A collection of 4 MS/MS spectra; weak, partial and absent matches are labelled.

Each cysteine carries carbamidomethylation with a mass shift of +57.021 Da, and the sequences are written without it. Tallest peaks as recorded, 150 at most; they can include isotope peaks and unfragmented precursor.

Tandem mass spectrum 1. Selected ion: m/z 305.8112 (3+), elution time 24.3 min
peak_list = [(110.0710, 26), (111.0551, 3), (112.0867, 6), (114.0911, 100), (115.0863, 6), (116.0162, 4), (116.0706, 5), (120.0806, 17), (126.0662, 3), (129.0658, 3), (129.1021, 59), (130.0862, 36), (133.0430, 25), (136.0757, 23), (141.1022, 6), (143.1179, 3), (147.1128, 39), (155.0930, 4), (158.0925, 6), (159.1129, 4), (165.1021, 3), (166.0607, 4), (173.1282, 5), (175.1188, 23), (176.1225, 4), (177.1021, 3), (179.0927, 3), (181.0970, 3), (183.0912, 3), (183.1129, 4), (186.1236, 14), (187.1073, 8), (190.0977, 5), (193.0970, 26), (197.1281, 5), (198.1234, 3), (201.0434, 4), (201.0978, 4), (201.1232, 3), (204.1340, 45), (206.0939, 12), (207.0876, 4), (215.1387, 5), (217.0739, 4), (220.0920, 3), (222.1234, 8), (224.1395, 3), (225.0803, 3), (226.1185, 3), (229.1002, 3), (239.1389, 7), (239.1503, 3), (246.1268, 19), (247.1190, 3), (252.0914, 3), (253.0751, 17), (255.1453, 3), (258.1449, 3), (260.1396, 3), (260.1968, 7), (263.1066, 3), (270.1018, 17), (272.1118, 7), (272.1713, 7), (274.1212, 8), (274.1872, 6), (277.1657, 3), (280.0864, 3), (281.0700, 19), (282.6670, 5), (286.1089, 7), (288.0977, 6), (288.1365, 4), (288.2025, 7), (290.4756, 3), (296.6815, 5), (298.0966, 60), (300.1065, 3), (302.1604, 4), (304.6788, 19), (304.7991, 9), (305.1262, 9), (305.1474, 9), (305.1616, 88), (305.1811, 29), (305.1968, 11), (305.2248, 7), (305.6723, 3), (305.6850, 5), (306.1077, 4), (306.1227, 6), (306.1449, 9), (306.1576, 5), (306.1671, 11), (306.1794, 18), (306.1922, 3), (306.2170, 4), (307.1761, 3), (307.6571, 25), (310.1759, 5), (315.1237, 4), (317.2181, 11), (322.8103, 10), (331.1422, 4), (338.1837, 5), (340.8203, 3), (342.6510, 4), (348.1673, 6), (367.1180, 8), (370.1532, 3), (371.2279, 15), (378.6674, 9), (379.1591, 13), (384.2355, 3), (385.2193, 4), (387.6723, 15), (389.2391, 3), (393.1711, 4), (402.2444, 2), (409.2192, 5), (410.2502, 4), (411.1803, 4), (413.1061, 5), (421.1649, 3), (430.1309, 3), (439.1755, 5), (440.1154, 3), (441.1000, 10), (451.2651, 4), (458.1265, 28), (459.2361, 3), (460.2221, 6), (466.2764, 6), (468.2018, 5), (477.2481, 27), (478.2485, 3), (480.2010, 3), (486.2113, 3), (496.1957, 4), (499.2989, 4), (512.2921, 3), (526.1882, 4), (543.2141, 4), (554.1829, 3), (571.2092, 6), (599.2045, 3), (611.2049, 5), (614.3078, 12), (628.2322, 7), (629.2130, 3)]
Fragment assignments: y1 +K 147.1128; y2 +G 204.1340; y3 +L 317.2181; y3^2 159.1129; y4 +C 477.2481; y5 +H 614.3078; y5^2 307.6571; y6^2 +C 387.6723; b3 +[Acetyl]-VCH 439.1755; b3^2 220.0920; b4 +C 599.2045; b4^2 300.1065; y1-H2O 129.1021; y1-NH3 130.0862; y2-H2O 186.1236; y2-NH3 187.1073; y4-H2O 459.2361; y4-NH3 460.2221; y6-NH3^2 379.1591; b3-H2O 421.1649; a1 114.0911; a2 274.1212; a3 411.1803; a4 571.2092; internal CLG 331.1422; internal CHC 458.1265; internal HCLG 468.2018; immonium H 110.0710; immonium C(cam) 133.0430; y4 M+1 478.2485
Top candidate: [Acetyl]-VCHCLGK
Certainty: 99%
Chemical formula: C37H62N12O11S2 | Error: +1.7 ppm | Intensity explained: 38% | Cleavages seen: 6 of 6 | Order not shown by the fragments: none

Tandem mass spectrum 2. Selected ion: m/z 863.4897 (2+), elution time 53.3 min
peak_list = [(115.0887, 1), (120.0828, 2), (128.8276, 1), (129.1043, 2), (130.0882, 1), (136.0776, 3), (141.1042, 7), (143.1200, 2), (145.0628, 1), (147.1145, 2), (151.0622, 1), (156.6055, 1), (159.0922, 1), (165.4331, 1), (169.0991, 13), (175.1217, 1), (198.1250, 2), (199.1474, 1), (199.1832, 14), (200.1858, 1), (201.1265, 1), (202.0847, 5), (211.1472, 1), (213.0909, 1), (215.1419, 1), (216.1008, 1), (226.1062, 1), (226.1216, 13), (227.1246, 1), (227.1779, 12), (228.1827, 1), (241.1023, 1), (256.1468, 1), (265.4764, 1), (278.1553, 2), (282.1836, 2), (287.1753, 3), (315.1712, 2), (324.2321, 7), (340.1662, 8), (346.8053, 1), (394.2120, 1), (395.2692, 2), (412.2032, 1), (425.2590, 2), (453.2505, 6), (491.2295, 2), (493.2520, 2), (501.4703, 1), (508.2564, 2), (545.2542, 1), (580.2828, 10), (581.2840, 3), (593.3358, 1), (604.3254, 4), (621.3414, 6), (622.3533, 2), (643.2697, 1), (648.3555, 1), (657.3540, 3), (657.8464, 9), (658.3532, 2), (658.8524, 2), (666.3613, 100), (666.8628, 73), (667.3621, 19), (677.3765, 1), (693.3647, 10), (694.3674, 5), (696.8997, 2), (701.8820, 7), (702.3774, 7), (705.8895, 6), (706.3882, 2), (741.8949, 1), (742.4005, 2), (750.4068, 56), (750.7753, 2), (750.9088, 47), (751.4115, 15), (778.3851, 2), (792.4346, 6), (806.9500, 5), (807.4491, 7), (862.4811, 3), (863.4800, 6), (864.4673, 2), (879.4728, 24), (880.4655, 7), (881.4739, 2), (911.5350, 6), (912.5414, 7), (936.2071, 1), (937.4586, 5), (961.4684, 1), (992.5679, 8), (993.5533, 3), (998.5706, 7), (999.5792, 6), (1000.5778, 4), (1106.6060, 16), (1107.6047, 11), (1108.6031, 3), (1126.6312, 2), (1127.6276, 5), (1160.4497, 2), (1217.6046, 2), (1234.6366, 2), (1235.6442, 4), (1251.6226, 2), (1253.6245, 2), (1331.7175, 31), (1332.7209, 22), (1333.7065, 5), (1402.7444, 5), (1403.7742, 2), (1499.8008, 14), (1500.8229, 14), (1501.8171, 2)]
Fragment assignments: y1 +K 147.1145; y2 +M 278.1553; y4 +TN 493.2520; y5 +S 580.2828; y6 +L 693.3647; y7 +V 792.4346; y8 +S 879.4728; y9 +L 992.5679; y10 +N 1106.6060; y12 +PQ 1331.7175; y12^2 666.3613; y13 +A 1402.7444; y13^2 701.8820; y14 +P 1499.8008; y14^2 750.4068; y15^2 +L 806.9500; b2 +IL 227.1779; b3 +P 324.2321; b4 +A 395.2692; y1-H2O 129.1043; y1-NH3 130.0882; y12-H2O^2 657.3540; y12-NH3^2 657.8464; y14-NH3^2 741.8949; a2 199.1832; internal PA-CO 141.1042; internal PA 169.0991; internal PQ-CO 198.1250; internal LS 201.1265; internal LP 211.1472; internal TN 216.1008; internal PQ 226.1216; internal LPA 282.1836; internal NLS 315.1712; internal PQN 340.1662; internal PAPQ 394.2120; internal PQNL 453.2505; internal PAPQN 508.2564; internal PAPQNL 621.3414; a2 M+1 200.1858; internal PQ M+1 227.1246; b2 M+1 228.1827; y5 M+1 581.2840; y12-NH3^2 M+1 658.3532; y12-NH3^2 M+2 658.8524; y12^2 M+1 666.8628; y12^2 M+2 667.3621; y6 M+1 694.3674; y13^2 M+1 702.3774; y14-NH3^2 M+1 742.4005; y14^2 M+1 750.9088; y14^2 M+2 751.4115; y15^2 M+1 807.4491; y10 M+1 1107.6047; y10 M+2 1108.6031; y12 M+1 1332.7209
Top candidate: ILPAPQNLSVLSTNMK
Certainty: 99%
Chemical formula: C76H132N20O23S | Error: +8.9 ppm | Intensity explained: 79% | Cleavages seen: 13 of 15 | Protein: Interleukin-20 receptor subunit beta (IL20RB, Q6UXL0) | Position in protein: 34-49 | Order not shown by the fragments: P5-Q6, T13-N14

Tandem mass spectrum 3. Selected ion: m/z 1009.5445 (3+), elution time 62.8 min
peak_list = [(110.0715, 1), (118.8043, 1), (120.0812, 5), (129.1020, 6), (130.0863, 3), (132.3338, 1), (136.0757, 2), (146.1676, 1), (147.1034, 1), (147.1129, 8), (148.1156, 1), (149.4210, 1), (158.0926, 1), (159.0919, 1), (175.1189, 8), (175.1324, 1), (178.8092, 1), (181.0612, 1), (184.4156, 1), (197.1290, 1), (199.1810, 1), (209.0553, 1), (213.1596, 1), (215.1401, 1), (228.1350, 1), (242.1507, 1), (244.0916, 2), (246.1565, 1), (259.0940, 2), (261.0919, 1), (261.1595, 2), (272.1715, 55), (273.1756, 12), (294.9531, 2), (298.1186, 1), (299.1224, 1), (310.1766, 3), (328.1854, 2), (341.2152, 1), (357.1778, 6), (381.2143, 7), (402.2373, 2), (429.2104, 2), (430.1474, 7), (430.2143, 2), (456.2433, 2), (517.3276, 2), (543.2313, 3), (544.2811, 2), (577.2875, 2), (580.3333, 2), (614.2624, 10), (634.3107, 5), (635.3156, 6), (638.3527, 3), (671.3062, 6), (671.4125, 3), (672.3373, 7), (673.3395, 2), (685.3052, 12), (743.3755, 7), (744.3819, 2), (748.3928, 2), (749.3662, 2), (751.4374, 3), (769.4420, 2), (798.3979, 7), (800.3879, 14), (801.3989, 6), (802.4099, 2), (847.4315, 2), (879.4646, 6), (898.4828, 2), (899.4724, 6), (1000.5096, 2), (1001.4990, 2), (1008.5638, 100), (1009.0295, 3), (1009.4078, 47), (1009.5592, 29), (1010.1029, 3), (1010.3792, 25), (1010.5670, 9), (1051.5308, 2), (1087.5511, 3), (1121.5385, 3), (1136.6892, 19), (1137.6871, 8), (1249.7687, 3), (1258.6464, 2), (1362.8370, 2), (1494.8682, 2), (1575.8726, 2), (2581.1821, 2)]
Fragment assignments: y1 +K 147.1129; y2 +Y 310.1766; y3 +A 381.2143; y4 +Y 544.2811; y6 +GA 672.3373; y7 +A 743.3755; y8 +G 800.3879; y9 +V 899.4724; y10 +T 1000.5096; y11 +S 1087.5511; y1-H2O 129.1020; y1-NH3 130.0863; b10-H2O 798.3979; internal VGA 228.1350; immonium Y 136.0757; y1 M+1 148.1156; y6 M+1 673.3395; y7 M+1 744.3819
Top candidate: ASSGASGGKIDNSVLVLIVGLSTVGAGAYAYK picked at isotope +1
Certainty: 75%
Other candidates: ASSGASGGKIDN[Deamidated]SVLVLIVGLSTVGAGAYAYK (confidence 15%)
Protein: Apoptosis-inducing factor 1, mitochondrial (AIFM1, O95831) | Position in protein: 55-86

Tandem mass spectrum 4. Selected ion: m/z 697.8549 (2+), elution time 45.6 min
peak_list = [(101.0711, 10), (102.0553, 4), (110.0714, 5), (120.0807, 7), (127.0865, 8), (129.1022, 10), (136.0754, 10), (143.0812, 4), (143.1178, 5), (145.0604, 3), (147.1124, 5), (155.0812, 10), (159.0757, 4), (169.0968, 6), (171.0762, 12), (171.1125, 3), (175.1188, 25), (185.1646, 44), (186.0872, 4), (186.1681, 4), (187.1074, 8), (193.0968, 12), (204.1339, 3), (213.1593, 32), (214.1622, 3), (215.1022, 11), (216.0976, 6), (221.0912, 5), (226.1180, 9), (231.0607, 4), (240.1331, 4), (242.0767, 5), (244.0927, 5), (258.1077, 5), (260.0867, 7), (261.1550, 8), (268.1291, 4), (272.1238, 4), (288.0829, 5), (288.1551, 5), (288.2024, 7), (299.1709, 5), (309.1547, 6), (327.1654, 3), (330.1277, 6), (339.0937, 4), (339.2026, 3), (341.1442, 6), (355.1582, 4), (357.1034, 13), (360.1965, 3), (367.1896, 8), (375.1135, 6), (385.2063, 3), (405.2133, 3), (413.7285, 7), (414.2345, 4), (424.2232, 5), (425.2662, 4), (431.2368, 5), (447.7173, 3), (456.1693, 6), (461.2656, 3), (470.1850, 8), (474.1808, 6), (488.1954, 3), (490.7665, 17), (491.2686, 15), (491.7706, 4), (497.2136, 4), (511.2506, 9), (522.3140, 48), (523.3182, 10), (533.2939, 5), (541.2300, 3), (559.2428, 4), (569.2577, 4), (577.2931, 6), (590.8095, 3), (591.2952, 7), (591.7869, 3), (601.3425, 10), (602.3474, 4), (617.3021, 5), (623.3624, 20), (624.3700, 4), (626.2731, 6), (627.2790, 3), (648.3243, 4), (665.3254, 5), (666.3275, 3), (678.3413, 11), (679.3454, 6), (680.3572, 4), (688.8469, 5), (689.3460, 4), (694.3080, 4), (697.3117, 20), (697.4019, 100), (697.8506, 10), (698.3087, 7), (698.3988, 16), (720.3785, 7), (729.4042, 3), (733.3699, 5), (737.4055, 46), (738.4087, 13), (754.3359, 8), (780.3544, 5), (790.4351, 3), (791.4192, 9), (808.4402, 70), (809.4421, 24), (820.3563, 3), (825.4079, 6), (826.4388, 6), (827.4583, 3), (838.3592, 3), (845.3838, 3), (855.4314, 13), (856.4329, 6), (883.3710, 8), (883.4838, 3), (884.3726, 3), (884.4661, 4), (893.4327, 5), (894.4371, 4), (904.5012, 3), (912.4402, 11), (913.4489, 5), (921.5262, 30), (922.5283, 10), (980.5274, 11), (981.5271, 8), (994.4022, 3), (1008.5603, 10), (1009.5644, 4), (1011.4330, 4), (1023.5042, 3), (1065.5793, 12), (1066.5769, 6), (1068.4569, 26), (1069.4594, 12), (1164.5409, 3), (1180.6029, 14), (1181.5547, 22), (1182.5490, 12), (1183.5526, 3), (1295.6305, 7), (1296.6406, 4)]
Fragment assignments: y1 +R 175.1188; y2 +L 288.2024; y3 +H 425.2662; y4 +P 522.3140; y5 +T 623.3624; y6 +N 737.4055; y7 +A 808.4402; y8 +L 921.5262; y8^2 461.2656; y9 +S 1008.5603; y10 +G 1065.5793; y10^2 533.2939; y11 +N[Deamidated] 1180.6029; y11^2 590.8095; y12 +D 1295.6305; y12^2 648.3243; b2 +VD 215.1022; b3 +N[Deamidated] 330.1277; b5 +GS 474.1808; y6-NH3 720.3785; y6-H2O^2 360.1965; y7-H2O 790.4351; y7-NH3 791.4192; y8-NH3 904.5012; b5-H2O 456.1693; b6-H2O 569.2577; b8-H2O 754.3359; a2 187.1074; prec-H2O^2 688.8469; prec^2 697.8506; internal N[Deamidated]GS-H2O 242.0767; internal N[Deamidated]GS 260.0867; internal DN[Deamidated]G 288.0829; internal LAN 299.1709; internal DN[Deamidated]GS 375.1135; immonium H 110.0714; y4 M+1 523.3182; y5 M+1 624.3700; prec-H2O^2 M+1 689.3460; y6 M+1 738.4087; y7 M+1 809.4421; y8 M+1 922.5283; y9 M+1 1009.5644; y10 M+1 1066.5769; y12 M+1 1296.6406
Top candidate: VDN[Deamidated]GSLANTPHLR
Certainty: 99%
Chemical formula: C58H95N19O21 | Error: +0.2 ppm | Intensity explained: 38% | Cleavages seen: 12 of 12 | Protein: Decorin (DCN, P07585) | Position in protein: 260-272 | Order not shown by the fragments: none

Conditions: This one is from Homo sapiens. MS/MS fragmentation: HCD.